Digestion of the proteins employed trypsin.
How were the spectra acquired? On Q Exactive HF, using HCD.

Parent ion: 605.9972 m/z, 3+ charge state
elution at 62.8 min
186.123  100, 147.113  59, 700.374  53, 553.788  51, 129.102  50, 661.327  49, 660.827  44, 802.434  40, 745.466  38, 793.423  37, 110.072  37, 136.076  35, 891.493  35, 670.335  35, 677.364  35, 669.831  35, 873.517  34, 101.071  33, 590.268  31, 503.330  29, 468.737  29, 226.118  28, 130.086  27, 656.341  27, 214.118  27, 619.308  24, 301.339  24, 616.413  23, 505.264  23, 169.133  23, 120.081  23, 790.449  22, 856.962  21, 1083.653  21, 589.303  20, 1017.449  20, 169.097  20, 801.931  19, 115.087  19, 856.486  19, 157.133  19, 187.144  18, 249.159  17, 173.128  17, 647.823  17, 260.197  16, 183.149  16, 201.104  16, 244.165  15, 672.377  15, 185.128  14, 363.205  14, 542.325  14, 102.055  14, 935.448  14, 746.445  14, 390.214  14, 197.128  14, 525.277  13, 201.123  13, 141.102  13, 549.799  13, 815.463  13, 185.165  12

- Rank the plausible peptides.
  1. NVQRTTPQTLSNLCLK	0.99

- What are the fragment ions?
  147.11 [y1], 260.20 [y2], 363.21 [y3], 677.36 [y6], 790.45 [y7], 891.49 [y8], 801.93 [y14++], 214.12 [b2], 700.37 [b6], 129.10 [y1-H2O], 130.09 [y1-NH3], 549.80 [y10-H2O++], 793.42 [y14-NH3++], 390.21 [b7-H2O++], 186.12 [a2], 672.38 [a6], 101.07 [Q immonium]
Probably co-isolated: IAQGRSGHELGMTPLQELSLRK (4+), giving 185.13 [b2], 503.33 [y4], 616.41 [y5], 873.52 [y7], 1083.65 [y9]